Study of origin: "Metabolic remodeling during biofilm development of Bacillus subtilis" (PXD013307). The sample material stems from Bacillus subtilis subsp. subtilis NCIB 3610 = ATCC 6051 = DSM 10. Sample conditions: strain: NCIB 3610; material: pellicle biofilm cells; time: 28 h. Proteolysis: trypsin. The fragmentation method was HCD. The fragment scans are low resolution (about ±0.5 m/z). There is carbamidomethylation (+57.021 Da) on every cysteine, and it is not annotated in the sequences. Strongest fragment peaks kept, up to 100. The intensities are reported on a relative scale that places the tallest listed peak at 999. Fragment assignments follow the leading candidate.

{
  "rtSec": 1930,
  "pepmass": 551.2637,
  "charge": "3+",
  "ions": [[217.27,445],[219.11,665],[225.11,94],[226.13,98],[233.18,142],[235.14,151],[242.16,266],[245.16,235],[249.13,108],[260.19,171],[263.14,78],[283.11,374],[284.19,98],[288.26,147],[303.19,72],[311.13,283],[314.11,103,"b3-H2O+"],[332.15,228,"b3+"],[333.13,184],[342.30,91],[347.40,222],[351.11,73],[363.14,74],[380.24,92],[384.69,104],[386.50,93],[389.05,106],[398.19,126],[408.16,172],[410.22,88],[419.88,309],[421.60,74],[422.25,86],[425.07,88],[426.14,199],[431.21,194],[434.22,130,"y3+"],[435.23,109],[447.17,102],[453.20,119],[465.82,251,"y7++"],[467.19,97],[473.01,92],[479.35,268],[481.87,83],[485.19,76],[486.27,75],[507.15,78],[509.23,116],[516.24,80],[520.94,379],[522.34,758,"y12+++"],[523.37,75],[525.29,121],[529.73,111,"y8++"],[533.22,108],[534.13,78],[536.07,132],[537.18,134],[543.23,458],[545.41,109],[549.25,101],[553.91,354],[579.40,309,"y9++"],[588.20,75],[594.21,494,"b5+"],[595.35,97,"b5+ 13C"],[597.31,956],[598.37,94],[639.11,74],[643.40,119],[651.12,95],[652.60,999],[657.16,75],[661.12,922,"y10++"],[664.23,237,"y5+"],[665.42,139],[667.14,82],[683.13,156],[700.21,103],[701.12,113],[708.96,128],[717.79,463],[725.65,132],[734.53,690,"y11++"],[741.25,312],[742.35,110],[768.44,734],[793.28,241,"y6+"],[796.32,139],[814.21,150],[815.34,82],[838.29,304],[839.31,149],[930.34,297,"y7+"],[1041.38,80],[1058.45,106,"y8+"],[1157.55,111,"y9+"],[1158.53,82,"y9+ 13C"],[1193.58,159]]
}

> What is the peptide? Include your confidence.
1. SPFYVQHETETWK, probability 99%

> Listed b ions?
b3 and b5.

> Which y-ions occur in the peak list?
y3, y5, y6, y7, y8, y9, y10, y11 and y12.